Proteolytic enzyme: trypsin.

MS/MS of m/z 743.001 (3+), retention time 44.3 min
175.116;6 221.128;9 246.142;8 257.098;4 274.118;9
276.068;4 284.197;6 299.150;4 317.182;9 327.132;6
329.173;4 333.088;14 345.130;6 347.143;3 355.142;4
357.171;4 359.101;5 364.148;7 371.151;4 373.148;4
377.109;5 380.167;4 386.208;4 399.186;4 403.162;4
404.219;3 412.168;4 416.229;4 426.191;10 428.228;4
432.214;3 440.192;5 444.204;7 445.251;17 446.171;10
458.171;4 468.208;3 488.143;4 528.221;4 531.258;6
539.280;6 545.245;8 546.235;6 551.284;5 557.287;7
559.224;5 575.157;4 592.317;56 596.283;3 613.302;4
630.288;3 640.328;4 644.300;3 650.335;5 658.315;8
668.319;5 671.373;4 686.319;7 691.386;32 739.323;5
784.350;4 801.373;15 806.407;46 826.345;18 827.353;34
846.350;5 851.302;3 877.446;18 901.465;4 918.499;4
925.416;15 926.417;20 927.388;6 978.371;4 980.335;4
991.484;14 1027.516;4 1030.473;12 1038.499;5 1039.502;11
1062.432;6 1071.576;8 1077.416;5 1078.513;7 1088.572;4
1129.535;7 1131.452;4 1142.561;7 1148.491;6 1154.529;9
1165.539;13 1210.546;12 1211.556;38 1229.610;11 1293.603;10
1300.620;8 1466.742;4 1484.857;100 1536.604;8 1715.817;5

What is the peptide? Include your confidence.
ADGTVLEC[+57.0215]SESSNADVFQAAR (confidence 0.99)

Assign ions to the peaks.
175.116: y1, 317.182: y3, 445.251: y4, 592.317: y5, 691.386: y6, 806.407: y7, 877.446: y8, 991.484: y9, 1078.513: y10, 1165.539: y11, 345.130: b4, 444.204: b5, 557.287: b6, 686.319: b7, 846.350: b8, 1062.432: b10, 1536.604: b15, 428.228: y4-NH3, 531.258: y10-NH3++, 1148.491: y11-NH3, 827.353: y15-NH3++, 327.132: b4-H2O, 426.191: b5-H2O, 539.280: b6-H2O, 668.319: b7-H2O, 1131.452: b11-H2O, 359.101: int(EC[+57.0215]S-H2O), 377.109: int(EC[+57.0215]S), 403.162: int(LEC[+57.0215])